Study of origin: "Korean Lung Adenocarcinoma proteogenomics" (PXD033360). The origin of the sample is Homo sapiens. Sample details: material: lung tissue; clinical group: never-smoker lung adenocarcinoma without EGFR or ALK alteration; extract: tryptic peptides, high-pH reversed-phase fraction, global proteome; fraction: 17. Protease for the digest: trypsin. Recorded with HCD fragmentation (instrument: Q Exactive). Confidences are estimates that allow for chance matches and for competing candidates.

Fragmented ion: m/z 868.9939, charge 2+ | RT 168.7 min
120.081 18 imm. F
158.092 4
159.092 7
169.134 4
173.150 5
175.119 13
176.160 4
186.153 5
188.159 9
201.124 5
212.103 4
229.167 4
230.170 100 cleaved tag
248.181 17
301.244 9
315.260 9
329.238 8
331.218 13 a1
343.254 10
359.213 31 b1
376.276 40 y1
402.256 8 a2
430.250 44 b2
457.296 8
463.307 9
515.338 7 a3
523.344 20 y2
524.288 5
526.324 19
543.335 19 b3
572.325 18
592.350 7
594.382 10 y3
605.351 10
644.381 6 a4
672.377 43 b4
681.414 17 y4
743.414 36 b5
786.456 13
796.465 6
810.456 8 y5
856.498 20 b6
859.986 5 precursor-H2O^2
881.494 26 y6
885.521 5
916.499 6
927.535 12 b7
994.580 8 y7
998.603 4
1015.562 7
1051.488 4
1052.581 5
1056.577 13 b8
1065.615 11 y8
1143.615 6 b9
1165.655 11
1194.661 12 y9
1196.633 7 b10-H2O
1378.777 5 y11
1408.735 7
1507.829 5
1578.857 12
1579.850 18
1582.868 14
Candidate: (tmt)-EAIEAIAESAFK(tmt)
Confidence in the match: 99%
Other possibilities: none close
Mods: a TMT 6/10/11-plex tag on the N-terminus and a TMT 6/10/11-plex tag on K12
Formula: C73[13C]8H131N15[15N]2O24
Precursor mass error: -1.7 ppm
Explained intensity: 64%
Cleavages seen: 11 of 11
Protein's organism: Homo sapiens
Neutral mass: 1735.973 Da